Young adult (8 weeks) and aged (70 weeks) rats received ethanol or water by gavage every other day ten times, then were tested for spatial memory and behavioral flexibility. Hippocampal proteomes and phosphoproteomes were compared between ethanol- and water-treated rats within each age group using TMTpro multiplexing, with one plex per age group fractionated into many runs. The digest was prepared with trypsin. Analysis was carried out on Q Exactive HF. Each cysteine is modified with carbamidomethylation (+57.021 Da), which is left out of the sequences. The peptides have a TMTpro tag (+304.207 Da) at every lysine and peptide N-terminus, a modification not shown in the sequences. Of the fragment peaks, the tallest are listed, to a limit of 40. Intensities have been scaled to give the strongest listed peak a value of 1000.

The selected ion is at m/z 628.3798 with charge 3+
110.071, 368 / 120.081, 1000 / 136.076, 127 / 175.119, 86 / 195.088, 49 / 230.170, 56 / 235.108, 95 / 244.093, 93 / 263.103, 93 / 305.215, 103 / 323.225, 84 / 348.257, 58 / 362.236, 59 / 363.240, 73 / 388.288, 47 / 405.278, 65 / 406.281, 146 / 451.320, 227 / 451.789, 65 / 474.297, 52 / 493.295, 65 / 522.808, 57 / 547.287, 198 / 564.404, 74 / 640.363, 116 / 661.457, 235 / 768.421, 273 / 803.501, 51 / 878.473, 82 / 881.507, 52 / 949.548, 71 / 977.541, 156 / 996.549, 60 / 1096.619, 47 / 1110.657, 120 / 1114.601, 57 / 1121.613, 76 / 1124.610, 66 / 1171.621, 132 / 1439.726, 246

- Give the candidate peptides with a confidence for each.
  - STFQINLNPLK - secure

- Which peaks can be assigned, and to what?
  120.081 is F immonium; 305.215 is whole tag; 451.320 is y1; 493.295 is b2; 564.404 is y2; 640.363 is b3; 661.457 is y3; 768.421 is b4; 881.507 is b5; 977.541 is b6-H2O

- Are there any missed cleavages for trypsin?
  Count: 0.

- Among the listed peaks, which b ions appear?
  b2, b3, b4 and b5.